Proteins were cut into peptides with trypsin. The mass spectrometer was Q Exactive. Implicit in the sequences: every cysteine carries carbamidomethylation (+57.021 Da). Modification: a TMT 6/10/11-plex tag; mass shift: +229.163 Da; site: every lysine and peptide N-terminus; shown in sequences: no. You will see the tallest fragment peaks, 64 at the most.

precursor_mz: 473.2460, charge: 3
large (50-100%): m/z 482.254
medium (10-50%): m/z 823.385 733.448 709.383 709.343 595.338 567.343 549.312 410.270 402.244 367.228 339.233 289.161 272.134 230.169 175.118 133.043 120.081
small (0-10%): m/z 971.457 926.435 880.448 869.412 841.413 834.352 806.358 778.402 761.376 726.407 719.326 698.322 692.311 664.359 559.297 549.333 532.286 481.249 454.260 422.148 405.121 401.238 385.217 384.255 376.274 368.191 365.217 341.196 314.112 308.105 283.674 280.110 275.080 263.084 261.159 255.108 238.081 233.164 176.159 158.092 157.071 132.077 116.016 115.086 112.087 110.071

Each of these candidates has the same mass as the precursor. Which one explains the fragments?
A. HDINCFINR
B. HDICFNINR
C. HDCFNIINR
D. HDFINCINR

Option A. Matched b and y fragment ions: 11 for A, 7 for B, 5 for C and 5 for D.

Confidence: high
Annotation: {"y1": 175.118, "y2": 289.161, "y3": 402.244, "y4": 549.312, "y5": 709.343, "y6": 823.385, "b1": 367.228, "b2": 482.254, "b3": 595.338, "b4": 709.383, "b5": 869.412, "y1-NH3": 158.092, "y2-NH3": 272.134, "y3-NH3": 385.217, "y4-NH3": 532.286, "y5-NH3": 692.311, "y6-NH3": 806.358, "a1": 339.233, "a2": 454.260, "a3": 567.343, "a5": 841.413, "internal FI-CO": 233.164, "internal FI": 261.159, "internal NC": 275.080, "internal CF-CO": 280.110, "internal CF": 308.105, "internal NCF": 422.148, "imm(H)": 110.071, "imm(R-NH3)": 112.087, "imm(F)": 120.081, "imm(C(cam))": 133.043, "tag ion": 230.169}